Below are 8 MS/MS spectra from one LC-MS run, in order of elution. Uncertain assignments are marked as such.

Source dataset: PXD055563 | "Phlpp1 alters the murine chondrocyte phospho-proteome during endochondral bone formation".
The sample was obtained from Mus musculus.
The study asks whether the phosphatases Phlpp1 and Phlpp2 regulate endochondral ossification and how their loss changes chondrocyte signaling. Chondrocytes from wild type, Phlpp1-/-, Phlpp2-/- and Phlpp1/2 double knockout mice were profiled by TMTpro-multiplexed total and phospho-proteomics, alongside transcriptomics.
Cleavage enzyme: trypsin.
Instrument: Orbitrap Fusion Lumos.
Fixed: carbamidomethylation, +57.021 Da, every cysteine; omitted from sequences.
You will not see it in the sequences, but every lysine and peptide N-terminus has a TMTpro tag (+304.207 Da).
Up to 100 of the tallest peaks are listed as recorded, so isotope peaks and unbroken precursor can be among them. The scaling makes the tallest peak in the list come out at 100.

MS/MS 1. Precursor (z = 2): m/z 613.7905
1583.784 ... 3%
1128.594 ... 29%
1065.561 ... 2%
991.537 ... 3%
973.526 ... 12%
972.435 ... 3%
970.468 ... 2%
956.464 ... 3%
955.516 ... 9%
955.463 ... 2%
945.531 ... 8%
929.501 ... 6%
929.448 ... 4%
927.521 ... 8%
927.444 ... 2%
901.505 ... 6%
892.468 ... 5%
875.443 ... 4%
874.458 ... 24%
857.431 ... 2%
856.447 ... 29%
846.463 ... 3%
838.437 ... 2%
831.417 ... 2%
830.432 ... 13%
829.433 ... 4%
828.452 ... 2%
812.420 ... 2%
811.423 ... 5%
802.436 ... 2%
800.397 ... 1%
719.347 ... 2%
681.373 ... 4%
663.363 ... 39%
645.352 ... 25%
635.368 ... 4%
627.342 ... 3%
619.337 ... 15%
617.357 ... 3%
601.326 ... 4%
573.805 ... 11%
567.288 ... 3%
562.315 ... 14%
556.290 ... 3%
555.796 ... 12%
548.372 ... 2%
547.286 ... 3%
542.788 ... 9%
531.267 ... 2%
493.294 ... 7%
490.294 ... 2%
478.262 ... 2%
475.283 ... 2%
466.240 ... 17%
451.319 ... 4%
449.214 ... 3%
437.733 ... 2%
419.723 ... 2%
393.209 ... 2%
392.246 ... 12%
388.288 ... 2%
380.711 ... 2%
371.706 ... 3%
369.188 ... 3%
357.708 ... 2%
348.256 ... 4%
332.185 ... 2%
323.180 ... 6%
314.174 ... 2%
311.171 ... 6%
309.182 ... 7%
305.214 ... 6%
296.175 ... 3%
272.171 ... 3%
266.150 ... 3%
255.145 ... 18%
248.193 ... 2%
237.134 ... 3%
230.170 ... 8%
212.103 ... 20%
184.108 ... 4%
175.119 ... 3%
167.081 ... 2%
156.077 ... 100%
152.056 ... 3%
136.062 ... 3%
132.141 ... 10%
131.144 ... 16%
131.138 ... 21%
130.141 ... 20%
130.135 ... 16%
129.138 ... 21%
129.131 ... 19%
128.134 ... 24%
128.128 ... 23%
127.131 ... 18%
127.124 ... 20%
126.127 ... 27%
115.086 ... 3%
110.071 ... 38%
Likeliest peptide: STS[Phospho]TPNVH
Probability correct: 0.90
Next best: STST[Phospho]PNVH (confidence 0.05)
Localization is not certain.
Theoretical neutral mass: 1225.5665 Da; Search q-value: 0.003; Measured neutral mass: 1225.566 Da
Fragment annotation (top candidate): 110.071 -> H immonium; 126.127 -> tag reporter; 127.124 -> tag reporter; 127.131 -> tag reporter; 128.128 -> tag reporter; 128.134 -> tag reporter; 129.131 -> tag reporter; 129.138 -> tag reporter; 130.135 -> tag reporter; 130.141 -> tag reporter; 131.138 -> tag reporter; 131.144 -> tag reporter; 132.141 -> tag reporter; 156.077 -> y1; 184.108 -> internal-PN-CO; 212.103 -> internal-PN; 237.134 -> y2-H2O; 255.145 -> y2; 305.214 -> intact tag; 311.171 -> internal-PNV; 369.188 -> y3; 392.246 -> b1; 449.214 -> y4-NH3; 466.240 -> y4; 475.283 -> b2-H2O; 493.294 -> b2; 562.315 -> b3-H3PO4; 567.288 -> y5; 663.363 -> b4-H3PO4; 874.458 -> b6-H3PO4; 972.435 -> b6; 973.526 -> b7-H3PO4

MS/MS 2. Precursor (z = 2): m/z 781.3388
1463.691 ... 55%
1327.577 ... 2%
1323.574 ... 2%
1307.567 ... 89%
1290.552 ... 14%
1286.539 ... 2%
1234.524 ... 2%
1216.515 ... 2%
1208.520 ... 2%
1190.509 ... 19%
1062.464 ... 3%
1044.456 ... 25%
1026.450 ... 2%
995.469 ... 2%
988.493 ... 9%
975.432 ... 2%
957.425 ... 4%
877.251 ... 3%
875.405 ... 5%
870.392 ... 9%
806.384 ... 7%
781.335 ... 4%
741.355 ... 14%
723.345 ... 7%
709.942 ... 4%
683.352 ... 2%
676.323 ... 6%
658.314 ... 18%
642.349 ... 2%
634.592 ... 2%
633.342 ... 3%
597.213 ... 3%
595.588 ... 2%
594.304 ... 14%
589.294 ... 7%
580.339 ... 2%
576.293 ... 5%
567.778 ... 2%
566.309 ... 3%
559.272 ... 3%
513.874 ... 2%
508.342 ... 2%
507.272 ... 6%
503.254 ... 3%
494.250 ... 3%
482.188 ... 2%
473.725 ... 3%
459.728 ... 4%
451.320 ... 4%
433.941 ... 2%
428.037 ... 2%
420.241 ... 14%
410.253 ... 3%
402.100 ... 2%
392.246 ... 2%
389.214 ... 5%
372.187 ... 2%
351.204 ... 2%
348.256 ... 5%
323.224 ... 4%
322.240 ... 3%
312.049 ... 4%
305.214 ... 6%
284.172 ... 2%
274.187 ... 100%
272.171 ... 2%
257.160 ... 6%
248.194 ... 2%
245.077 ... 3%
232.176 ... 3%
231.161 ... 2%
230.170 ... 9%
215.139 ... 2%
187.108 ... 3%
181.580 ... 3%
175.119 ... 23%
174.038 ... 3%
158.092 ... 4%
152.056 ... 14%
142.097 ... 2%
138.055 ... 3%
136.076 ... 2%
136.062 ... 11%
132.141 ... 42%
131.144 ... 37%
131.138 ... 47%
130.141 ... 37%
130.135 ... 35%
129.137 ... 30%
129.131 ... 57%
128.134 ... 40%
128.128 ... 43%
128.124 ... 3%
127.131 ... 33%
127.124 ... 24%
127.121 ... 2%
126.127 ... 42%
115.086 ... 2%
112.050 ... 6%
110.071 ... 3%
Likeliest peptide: DSSPDS[Phospho]AEDVR
Probability correct: 0.99
Next best: none found
Theoretical neutral mass: 1560.6630 Da; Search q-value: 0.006; Protein: Alpha-2-HS-glycoprotein (AHSG, P12763); Measured neutral mass: 1560.663 Da
Fragment annotation: 126.127 -> tag reporter; 127.121 -> tag reporter; 127.124 -> tag reporter; 127.131 -> tag reporter; 128.124 -> tag reporter; 128.128 -> tag reporter; 128.134 -> tag reporter; 129.131 -> tag reporter; 129.137 -> tag reporter; 130.135 -> tag reporter; 130.141 -> tag reporter; 131.138 -> tag reporter; 131.144 -> tag reporter; 132.141 -> tag reporter; 158.092 -> y1-NH3; 175.119 -> y1; 245.077 -> internal-ED; 257.160 -> y2-NH3; 274.187 -> y2; 305.214 -> intact tag; 372.187 -> y3-NH3; 389.214 -> y3; 392.246 -> a1; 420.241 -> b1; 507.272 -> b2; 566.309 -> a3; 576.293 -> b3-H2O; 589.294 -> y5; 594.304 -> b3; 658.314 -> y6-H3PO4; 781.335 -> prec 2+; 806.384 -> b5; 870.392 -> y8-H3PO4; 875.405 -> b6-H3PO4; 957.425 -> y9-H3PO4; 1044.456 -> y10-H3PO4; 1190.509 -> b9-H3PO4

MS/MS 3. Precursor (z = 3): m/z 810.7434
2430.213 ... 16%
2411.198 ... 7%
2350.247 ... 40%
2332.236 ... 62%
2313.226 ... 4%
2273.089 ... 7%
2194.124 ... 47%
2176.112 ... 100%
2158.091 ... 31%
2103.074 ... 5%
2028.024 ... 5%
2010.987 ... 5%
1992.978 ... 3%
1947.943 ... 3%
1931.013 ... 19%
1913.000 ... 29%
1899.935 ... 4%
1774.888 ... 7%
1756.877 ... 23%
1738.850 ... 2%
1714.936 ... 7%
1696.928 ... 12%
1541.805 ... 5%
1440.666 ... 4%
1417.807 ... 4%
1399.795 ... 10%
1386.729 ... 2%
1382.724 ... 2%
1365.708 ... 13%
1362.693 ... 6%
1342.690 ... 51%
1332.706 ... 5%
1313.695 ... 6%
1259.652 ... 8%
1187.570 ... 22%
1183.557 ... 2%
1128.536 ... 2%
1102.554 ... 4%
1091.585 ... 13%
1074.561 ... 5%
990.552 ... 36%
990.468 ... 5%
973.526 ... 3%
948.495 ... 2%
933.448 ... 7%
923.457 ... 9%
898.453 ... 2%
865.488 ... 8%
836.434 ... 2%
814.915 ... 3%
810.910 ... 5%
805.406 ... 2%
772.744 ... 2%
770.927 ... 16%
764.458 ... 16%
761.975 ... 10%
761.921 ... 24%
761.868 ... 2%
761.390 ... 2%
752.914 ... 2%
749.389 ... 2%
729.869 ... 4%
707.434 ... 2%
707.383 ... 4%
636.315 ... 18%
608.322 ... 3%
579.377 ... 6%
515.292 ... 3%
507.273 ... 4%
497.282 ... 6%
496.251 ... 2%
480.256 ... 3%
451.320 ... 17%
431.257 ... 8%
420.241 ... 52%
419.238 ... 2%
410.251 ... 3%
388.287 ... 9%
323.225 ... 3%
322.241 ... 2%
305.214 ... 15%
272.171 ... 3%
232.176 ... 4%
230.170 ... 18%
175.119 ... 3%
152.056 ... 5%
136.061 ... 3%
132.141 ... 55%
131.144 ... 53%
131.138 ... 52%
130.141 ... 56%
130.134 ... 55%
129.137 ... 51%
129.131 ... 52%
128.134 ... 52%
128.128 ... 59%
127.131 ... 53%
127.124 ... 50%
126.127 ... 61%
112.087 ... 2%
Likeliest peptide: N[Deamidated]S[Phospho]EPAEGLRTPEGQQK
Probability correct: 0.90
Next best: none found
Theoretical neutral mass: 2429.2085 Da; Protein: Death domain-associated protein 6 (Daxx, O35613); Measured neutral mass: 2429.208 Da
Fragment annotation: 112.087 -> R-NH3 immonium; 126.127 -> tag reporter; 127.124 -> tag reporter; 127.131 -> tag reporter; 128.128 -> tag reporter; 128.134 -> tag reporter; 129.131 -> tag reporter; 129.137 -> tag reporter; 130.134 -> tag reporter; 130.141 -> tag reporter; 131.138 -> tag reporter; 131.144 -> tag reporter; 132.141 -> tag reporter; 305.214 -> intact tag; 420.241 -> b1; 451.320 -> y1; 579.377 -> y2; 707.434 -> y3; 764.458 -> y4; 973.526 -> y6-NH3; 990.552 -> y6; 1342.690 -> b10-H3PO4; 1399.795 -> y10-H2O; 1417.807 -> y10; 1440.666 -> b10; 1696.928 -> y13-H2O; 1714.936 -> y13; 1913.000 -> y15-H3PO4; 1992.978 -> y15-H2O; 2010.987 -> y15; 2430.213 -> prec

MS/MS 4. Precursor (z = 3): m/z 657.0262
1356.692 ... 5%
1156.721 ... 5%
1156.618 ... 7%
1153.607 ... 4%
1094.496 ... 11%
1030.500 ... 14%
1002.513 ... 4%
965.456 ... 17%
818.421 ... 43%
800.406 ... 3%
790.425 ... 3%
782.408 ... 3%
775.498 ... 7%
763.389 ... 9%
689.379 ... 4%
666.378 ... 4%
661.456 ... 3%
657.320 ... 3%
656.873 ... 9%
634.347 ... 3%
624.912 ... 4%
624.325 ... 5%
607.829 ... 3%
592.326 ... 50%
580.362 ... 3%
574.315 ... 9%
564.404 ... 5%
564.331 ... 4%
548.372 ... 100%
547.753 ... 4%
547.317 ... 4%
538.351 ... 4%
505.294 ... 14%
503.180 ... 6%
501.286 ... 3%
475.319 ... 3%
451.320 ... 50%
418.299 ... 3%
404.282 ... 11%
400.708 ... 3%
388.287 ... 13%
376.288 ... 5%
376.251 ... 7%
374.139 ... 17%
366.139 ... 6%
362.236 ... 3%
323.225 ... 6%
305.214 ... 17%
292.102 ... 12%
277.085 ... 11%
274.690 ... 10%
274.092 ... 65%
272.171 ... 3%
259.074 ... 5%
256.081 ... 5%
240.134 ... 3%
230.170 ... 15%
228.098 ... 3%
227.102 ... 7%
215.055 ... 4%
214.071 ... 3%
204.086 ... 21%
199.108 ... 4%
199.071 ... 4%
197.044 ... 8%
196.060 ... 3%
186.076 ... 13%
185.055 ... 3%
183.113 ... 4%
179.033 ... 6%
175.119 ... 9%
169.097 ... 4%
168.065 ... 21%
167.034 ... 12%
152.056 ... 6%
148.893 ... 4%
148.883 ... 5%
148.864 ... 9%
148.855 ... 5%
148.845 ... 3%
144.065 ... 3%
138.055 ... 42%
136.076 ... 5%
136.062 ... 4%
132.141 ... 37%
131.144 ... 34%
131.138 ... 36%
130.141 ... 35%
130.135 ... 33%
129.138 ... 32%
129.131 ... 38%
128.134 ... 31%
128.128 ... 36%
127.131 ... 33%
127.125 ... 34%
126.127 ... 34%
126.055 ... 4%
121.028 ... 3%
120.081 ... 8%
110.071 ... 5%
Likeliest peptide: AESPEM[Oxidation]EVNLPK via the M+1 peak
Probability correct: 0.99
Next best: none found
Theoretical neutral mass: 1967.0531 Da; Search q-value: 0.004; Protein: AHNAK nucleoprotein (Ahnak, E9Q616); Measured neutral mass: 1968.057 Da (M+1 peak)
Fragment annotation: 126.127 -> tag reporter; 127.125 -> tag reporter; 127.131 -> tag reporter; 128.128 -> tag reporter; 128.134 -> tag reporter; 129.131 -> tag reporter; 129.138 -> tag reporter; 130.135 -> tag reporter; 130.141 -> tag reporter; 131.138 -> tag reporter; 131.144 -> tag reporter; 132.141 -> tag reporter; 274.690 -> y2 2+; 305.214 -> intact tag; 374.139 -> internal-PEM[Oxidation]; 376.251 -> b1; 451.320 -> y1; 503.180 -> internal-PEM[Oxidation]E; 505.294 -> b2; 548.372 -> y2; 564.331 -> a3; 574.315 -> b3-H2O; 592.326 -> b3; 661.456 -> y3; 689.379 -> b4; 775.498 -> y4; 790.425 -> a5; 800.406 -> b5-H2O; 818.421 -> b5; 965.456 -> b6; 1030.500 -> b7-CH4SO; 1094.496 -> b7; 1356.692 -> b10-CH4SO

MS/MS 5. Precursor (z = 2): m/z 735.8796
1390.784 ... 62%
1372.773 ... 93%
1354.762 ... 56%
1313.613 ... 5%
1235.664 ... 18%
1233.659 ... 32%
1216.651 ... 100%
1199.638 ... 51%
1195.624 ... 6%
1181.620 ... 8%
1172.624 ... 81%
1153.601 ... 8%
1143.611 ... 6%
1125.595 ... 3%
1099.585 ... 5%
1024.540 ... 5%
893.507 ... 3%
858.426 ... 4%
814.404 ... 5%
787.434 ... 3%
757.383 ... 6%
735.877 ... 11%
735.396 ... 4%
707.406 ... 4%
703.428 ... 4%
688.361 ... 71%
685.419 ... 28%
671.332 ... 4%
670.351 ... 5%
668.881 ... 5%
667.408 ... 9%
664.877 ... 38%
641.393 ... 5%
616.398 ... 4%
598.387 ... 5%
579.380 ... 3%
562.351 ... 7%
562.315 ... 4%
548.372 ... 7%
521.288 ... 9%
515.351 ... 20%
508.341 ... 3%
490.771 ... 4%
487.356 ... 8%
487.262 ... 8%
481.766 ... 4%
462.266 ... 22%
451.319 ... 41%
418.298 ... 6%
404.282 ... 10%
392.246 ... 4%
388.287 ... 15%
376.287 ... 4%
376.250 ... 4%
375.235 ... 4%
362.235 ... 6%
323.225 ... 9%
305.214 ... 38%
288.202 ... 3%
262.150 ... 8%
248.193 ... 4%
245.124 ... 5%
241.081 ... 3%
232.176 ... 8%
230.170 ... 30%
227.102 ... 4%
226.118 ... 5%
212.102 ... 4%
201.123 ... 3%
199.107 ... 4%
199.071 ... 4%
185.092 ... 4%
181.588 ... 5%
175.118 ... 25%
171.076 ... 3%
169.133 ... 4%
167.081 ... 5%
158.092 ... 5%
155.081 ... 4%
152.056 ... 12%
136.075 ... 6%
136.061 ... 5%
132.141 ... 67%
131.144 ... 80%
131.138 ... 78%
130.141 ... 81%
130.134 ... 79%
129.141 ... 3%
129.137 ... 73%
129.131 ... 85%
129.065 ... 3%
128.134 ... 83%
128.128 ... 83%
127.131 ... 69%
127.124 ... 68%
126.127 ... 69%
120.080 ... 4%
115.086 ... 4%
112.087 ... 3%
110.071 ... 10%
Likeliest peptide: PLTS[Phospho]PESLSR
Probability correct: 0.99
Next best: none found
Theoretical neutral mass: 1469.7452 Da; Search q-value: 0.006; Protein: Large proline-rich protein BAG6 (Bag6, Q9Z1R2); Measured neutral mass: 1469.745 Da
Fragment annotation: 112.087 -> R-NH3 immonium; 126.127 -> tag reporter; 127.124 -> tag reporter; 127.131 -> tag reporter; 128.128 -> tag reporter; 128.134 -> tag reporter; 129.131 -> tag reporter; 129.137 -> tag reporter; 129.141 -> tag reporter; 130.134 -> tag reporter; 130.141 -> tag reporter; 131.138 -> tag reporter; 131.144 -> tag reporter; 132.141 -> tag reporter; 158.092 -> y1-NH3; 175.118 -> y1; 245.124 -> y2-NH3; 262.150 -> y2; 305.214 -> intact tag; 375.235 -> y3; 462.266 -> y4; 487.356 -> a2; 515.351 -> b2; 598.387 -> b3-H2O; 616.398 -> b3; 670.351 -> y6-H2O; 671.332 -> y6-NH3; 685.419 -> b4-H3PO4; 688.361 -> y6; 735.877 -> prec 2+; 757.383 -> y7-H3PO4; 858.426 -> y8-H3PO4

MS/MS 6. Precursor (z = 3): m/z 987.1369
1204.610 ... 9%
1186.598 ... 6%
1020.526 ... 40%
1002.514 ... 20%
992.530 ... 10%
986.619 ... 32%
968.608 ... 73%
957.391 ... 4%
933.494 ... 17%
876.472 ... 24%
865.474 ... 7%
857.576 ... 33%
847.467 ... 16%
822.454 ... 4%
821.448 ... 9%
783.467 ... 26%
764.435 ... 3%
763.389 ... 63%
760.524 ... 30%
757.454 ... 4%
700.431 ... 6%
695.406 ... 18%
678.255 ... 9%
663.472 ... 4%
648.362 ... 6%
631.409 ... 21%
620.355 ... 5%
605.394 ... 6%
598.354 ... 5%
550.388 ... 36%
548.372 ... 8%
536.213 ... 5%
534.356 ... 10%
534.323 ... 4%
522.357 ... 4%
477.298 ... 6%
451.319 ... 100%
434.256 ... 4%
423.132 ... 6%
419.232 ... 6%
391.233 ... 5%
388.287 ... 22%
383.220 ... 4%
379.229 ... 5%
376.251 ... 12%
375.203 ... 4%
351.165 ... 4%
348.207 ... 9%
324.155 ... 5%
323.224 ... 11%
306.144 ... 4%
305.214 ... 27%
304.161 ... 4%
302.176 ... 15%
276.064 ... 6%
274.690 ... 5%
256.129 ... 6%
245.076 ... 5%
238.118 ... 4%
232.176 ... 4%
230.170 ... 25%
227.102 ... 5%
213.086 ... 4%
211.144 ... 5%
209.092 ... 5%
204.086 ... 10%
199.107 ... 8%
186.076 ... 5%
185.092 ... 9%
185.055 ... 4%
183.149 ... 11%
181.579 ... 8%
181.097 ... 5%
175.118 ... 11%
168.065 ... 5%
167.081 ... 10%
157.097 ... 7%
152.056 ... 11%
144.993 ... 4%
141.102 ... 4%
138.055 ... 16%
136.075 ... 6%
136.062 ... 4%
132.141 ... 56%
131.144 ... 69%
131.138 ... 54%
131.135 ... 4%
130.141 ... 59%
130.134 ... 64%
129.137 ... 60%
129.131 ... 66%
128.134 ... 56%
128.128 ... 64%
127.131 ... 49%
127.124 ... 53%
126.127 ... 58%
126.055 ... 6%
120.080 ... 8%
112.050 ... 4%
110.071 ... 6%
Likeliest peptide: ATGNDIGSPSPSAFCDLTS[Phospho]PM[Oxidation]K via the M+2 peak
Probability correct: 0.85
Next best: ATGNDIGSPSPSAFCDLT[Phospho]SPM[Oxidation]K via the M+2 peak (confidence 0.10)
Localization is not certain.
Theoretical neutral mass: 2956.3845 Da; Protein: Ubiquitin carboxyl-terminal hydrolase 36 (Usp36, B1AQJ2); Measured neutral mass: 2958.389 Da (M+2 peak)
Fragment annotation (top candidate): 120.080 -> F immonium; 126.127 -> tag reporter; 127.124 -> tag reporter; 127.131 -> tag reporter; 128.128 -> tag reporter; 128.134 -> tag reporter; 129.131 -> tag reporter; 129.137 -> tag reporter; 130.134 -> tag reporter; 130.141 -> tag reporter; 131.135 -> tag reporter; 131.138 -> tag reporter; 131.144 -> tag reporter; 132.141 -> tag reporter; 238.118 -> internal-PSA-H2O; 256.129 -> internal-PSA; 305.214 -> intact tag; 306.144 -> internal-SAF; 348.207 -> y3 2+; 376.251 -> b1; 423.132 -> internal-FCD; 451.319 -> y1; 477.298 -> b2; 534.323 -> b3; 534.356 -> y2-CH4SO; 536.213 -> internal-FCDL; 598.354 -> y2; 631.409 -> y3-CH4SO; 648.362 -> b4; 678.255 -> internal-PSAFCD; 695.406 -> y3; 763.389 -> b5; 865.474 -> y5-H3PO4; 876.472 -> b6; 933.494 -> b7; 992.530 -> a8; 1002.514 -> b8-H2O; 1020.526 -> b8; 1186.598 -> b10-H2O; 1204.610 -> b10

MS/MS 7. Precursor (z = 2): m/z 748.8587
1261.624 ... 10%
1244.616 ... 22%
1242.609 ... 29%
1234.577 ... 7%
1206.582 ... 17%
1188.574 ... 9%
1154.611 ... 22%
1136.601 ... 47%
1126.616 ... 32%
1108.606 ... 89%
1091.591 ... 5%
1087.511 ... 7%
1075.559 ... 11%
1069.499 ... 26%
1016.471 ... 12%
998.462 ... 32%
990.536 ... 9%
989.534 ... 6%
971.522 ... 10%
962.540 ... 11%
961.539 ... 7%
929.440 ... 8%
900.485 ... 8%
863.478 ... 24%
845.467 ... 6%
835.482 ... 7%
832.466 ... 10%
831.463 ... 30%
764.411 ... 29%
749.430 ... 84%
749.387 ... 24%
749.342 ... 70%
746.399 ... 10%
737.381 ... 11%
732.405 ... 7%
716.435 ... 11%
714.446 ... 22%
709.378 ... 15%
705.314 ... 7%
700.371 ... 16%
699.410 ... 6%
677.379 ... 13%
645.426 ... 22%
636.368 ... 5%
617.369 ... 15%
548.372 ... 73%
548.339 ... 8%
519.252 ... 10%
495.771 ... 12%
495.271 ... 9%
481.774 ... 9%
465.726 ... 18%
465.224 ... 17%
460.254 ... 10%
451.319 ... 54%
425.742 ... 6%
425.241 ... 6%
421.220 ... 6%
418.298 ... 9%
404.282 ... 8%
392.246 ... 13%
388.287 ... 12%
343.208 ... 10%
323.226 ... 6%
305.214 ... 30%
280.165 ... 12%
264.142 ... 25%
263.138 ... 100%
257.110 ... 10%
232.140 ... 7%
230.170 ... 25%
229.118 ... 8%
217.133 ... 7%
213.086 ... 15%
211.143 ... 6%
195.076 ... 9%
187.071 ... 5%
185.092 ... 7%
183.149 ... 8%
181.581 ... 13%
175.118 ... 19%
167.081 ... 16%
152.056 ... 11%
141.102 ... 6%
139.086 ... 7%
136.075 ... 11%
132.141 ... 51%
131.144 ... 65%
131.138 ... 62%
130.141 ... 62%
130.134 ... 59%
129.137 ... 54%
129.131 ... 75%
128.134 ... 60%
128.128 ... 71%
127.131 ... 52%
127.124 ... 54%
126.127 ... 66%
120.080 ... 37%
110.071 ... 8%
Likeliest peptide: SRS[Phospho]VDSAFPF
Probability correct: 0.99
Next best: none found
Theoretical neutral mass: 1495.7033 Da; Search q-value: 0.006; Protein: Cingulin-like protein 1 (Cgnl1, Q6AW69); Measured neutral mass: 1495.703 Da
Fragment annotation: 120.080 -> F immonium; 126.127 -> tag reporter; 127.124 -> tag reporter; 127.131 -> tag reporter; 128.128 -> tag reporter; 128.134 -> tag reporter; 129.131 -> tag reporter; 129.137 -> tag reporter; 130.134 -> tag reporter; 130.141 -> tag reporter; 131.138 -> tag reporter; 131.144 -> tag reporter; 132.141 -> tag reporter; 263.138 -> y2; 264.142 -> y2 M+1; 305.214 -> intact tag; 392.246 -> b1; 465.224 -> b5 2+; 465.726 -> b5 2+ M+1; 495.271 -> b7-H3PO4 2+; 617.369 -> b3-H3PO4; 716.435 -> b4-H3PO4; 831.463 -> b5-H3PO4; 832.466 -> b5-H3PO4 M+1; 929.440 -> b5; 989.534 -> b7-H3PO4; 998.462 -> b6-H2O; 1016.471 -> b6; 1069.499 -> b7-H2O; 1087.511 -> b7; 1136.601 -> b8-H3PO4; 1206.582 -> a8; 1234.577 -> b8

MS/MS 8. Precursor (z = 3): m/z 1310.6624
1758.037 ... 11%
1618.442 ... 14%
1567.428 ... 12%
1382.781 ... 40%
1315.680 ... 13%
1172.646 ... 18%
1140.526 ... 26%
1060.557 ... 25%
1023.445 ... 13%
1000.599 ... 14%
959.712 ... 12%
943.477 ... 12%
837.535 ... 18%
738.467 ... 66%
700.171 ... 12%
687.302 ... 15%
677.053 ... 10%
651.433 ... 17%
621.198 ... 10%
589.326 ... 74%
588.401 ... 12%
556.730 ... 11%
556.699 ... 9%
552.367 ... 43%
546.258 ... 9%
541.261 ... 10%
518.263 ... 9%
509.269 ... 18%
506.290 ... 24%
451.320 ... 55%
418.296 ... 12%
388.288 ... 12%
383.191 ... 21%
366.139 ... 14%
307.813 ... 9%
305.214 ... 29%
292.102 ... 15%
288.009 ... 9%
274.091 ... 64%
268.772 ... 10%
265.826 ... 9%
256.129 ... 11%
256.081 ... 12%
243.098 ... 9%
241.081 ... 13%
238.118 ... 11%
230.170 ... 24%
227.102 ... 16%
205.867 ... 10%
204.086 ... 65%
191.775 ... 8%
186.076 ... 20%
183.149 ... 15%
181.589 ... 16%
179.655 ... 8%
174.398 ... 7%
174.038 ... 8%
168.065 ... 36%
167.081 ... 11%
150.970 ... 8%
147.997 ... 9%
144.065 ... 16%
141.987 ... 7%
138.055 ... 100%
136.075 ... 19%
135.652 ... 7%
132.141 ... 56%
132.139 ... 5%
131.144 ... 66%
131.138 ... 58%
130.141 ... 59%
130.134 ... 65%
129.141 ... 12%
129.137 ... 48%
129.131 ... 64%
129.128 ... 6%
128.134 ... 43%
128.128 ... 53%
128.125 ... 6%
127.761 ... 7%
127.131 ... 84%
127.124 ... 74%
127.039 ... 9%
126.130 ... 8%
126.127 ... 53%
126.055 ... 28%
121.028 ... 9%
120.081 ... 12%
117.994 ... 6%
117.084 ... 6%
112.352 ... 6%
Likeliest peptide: SNT[Phospho]PTSSVPSAAVT[Phospho]PLNESLQPLGDYVSVTK via the M+2 peak
Probability correct: 0.60
Next best: SNT[Phospho]PTSSVPSAAVTPLNES[Phospho]LQPLGDYVSVTK via the M+2 peak (confidence 0.25); something unlisted (confidence 0.15)
Localization is not certain.
Protein: C-Jun-amino-terminal kinase-interacting protein 3 (Mapk8ip3, Q9ESN9); Measured neutral mass: 3928.965 Da (M+2 peak)
Fragment annotation (top candidate): 126.127 -> tag reporter; 126.130 -> tag reporter; 127.124 -> tag reporter; 127.131 -> tag reporter; 128.125 -> tag reporter; 128.128 -> tag reporter; 128.134 -> tag reporter; 129.128 -> tag reporter; 129.131 -> tag reporter; 129.137 -> tag reporter; 129.141 -> tag reporter; 130.134 -> tag reporter; 130.141 -> tag reporter; 131.138 -> tag reporter; 131.144 -> tag reporter; 132.139 -> tag reporter; 132.141 -> tag reporter; 136.075 -> Y immonium; 238.118 -> internal-PSA-H2O; 256.129 -> internal-PSA; 305.214 -> intact tag; 383.191 -> internal-PLGD; 451.320 -> y1; 506.290 -> b2; 541.261 -> internal-PLNES; 546.258 -> internal-PLGDY; 552.367 -> y2; 589.326 -> b3-H3PO4; 651.433 -> y3; 687.302 -> b3; 738.467 -> y4; 837.535 -> y5; 1000.599 -> y6; 1060.557 -> b8-H3PO4; 1140.526 -> b8-H2O; 1172.646 -> y8; 1315.680 -> b11-H3PO4; 1382.781 -> y10